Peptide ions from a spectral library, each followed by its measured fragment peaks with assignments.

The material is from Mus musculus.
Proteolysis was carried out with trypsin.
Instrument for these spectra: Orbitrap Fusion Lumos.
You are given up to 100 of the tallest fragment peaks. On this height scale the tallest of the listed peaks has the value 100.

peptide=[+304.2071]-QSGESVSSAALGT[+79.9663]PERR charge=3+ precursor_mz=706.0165
136.062   2
152.056   7
166.114   6 "y2^2"
167.081   3
175.119   16 "y1"
230.170   7
234.124   2
256.129   2
270.648   3 "y4-17^2"
280.162   2
305.214   7 "intact tag"
320.680   3 "y5-98^2"
323.225   2
331.220   7 "y2"
349.190   5 "y6-98^2"
353.688   2
357.709   2
376.252   2
383.205   3 "PER internal"
388.199   5
388.288   4
391.231   2
397.204   5
405.733   3 "y7-98^2"
433.273   12 "b1"
441.251   3 "y8-98^2"
446.738   3
451.320   13
476.770   2 "y9-98^2"
481.249   3
490.255   4
520.305   6 "b2"
538.352   11
540.289   5 "y4-17"
548.370   3
550.367   3
557.315   40 "y4"
560.284   4
562.316   3
563.802   5 "y11-98^2"
577.327   6 "b3"
635.405   5
640.353   3 "y5-98"
655.352   4
656.853   4 "y13-98^2"
667.353   7
667.673   3
673.010   4
678.374   2
680.348   7
697.374   11 "y6-98"
765.407   2 "a5"
768.436   3
775.391   16 "b5-18"
793.402   30 "b5"
795.351   3 "y6"
799.464   24
810.458   6 "y7-98"
821.446   3
839.473   4
864.472   6 "a6"
874.459   14 "b6-18"
881.494   7 "y8-98"
892.470   7 "b6"
910.512   2
917.470   3
920.955   4
927.399   3
935.508   2
944.466   4
952.532   4 "y9-98"
961.492   2 "b7-18"
979.502   4 "b7"
997.543   3
1022.539   2
1039.563   4 "y10-98"
1048.525   4 "b8-18"
1066.549   2
1084.574   5
1090.618   4
1109.570   5 "a9"
1119.561   2 "b9-18"
1126.596   9 "y11-98"
1133.521   2
1137.571   3 "b9"
1190.541   18
1196.673   3
1208.615   6 "b10"
1218.536   11
1311.527   5
1461.751   3 "b13-98"
1584.703   3
1788.896   4
1815.877   3
1826.895   6
1843.915   24
1860.931   100
1878.945   9
2017.053   76
2035.067   19
Match confidence: almost certain, 99%

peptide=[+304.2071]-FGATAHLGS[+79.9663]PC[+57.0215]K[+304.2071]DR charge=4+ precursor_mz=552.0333
110.071   75 "immonium H"
120.081   6 "immonium F"
136.076   8
152.057   4
158.092   4 "y1-17"
167.081   6
175.119   34 "y1"
181.108   4 "AH-28 internal"
195.076   4
209.103   8 "AH internal"
221.084   4
223.155   9 "HL-28 internal"
230.170   19
239.095   5
241.092   3
251.150   11 "HL internal"
272.171   4
280.166   5
305.214   20 "intact tag"
323.225   4
355.070   4
377.193   5
388.288   10
404.283   5
418.299   8
424.288   4 "a1"
451.320   22
452.283   13 "b1"
454.277   7
470.742   4
483.246   6
486.931   4
509.305   31 "b2"
512.300   5
530.298   4 "b8^2"
532.384   4
580.342   39 "b3"
603.422   3
604.426   6
637.363   10
653.394   4 "a4"
663.379   33 "b4-18"
681.389   55 "b4"
705.417   3 "y3-17"
708.400   6
724.432   13 "a5"
734.416   25 "b5-18"
750.367   4
752.426   100 "b5"
764.913   4
805.421   5 "PC[+57.0215]K[+304.2071]D internal"
820.399   9
822.406   6
823.410   8
824.413   22
826.443   5
861.490   18 "a6"
888.522   5
889.485   35 "b6"
943.558   8
944.558   10
945.565   12
946.441   9
946.566   16
947.570   20
948.447   4
948.572   29
949.452   5
950.454   18
979.531   91 "y5"
1002.569   7 "b7"
1048.552   7 "y6-98"
1063.540   34
1081.553   4
1105.574   75 "y7-98"
1123.585   18
1128.613   26 "b9-98"
1199.597   9
1200.648   4
1218.659   66 "y8-98"
1236.669   18
1252.734   4
1280.729   5
1316.636   9 "y8"
1355.718   26 "y9-98"
1373.728   17
1417.793   6
1426.753   9 "y10-98"
1453.696   8 "y9"
1476.789   7
1556.760   5
1655.860   10 "y13-98"
1764.900   4
1806.283   9
1933.023   5 "b13-98"
1951.016   17
2008.969   8
2107.138   15
2125.148   9
2205.118   17 "parent"
Match confidence: almost certain, 99%

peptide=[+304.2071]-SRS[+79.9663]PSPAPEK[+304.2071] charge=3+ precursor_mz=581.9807
110.071   8
112.050   7
115.086   5
136.062   12
152.056   22
158.092   5
167.081   5
175.119   28
230.170   25
248.193   6
274.677   14 "b2^2"
283.682   6
304.196   4
305.214   24 "intact tag"
312.049   4
321.209   5
323.225   8
333.188   11
357.715   6 "b4-98^2"
378.719   5
387.219   4
388.287   14
392.246   8 "b1"
395.728   5
409.230   5
420.241   12
434.256   5
436.221   8
446.252   6
450.218   6 "b5^2"
451.320   44 "y1"
460.248   5
471.278   6
485.275   6 "b7-98^2"
506.325   5
508.341   5
520.266   8
521.292   12
534.264   8 "b7^2"
541.838   5
548.373   11
548.970   18
554.974   8
555.301   7
580.362   11 "y2"
600.342   7
607.329   5
617.369   61 "b3-98"
619.367   17
647.368   5
658.389   25
677.415   100 "y3"
687.350   15 "a3"
708.897   6
715.345   34 "b3"
736.383   6
745.882   6
748.452   9 "y4"
783.443   23
784.426   5
801.454   14 "b5-98"
819.462   8
833.395   4
845.505   36 "y5"
881.419   60 "b5-18"
941.545   4
969.544   5 "b7-98"
978.477   5 "b6-18"
987.554   12
988.512   20
1003.533   6
1007.543   25
1026.535   21
1029.589   14 "y7"
1057.525   6
1064.576   7
1162.666   18
1225.661   16
1230.675   4
1318.692   5
1331.697   7
1333.703   13
1335.712   12
1337.713   11
1355.720   5
1459.820   11
1467.735   5
1472.815   13
1485.811   15
1487.764   30
1490.829   81
1507.838   81
1514.761   5
1570.789   12
1587.803   26
1587.916   7
1645.888   33
1645.956   29
1663.961   65
1725.913   7
Match confidence: almost certain, 99%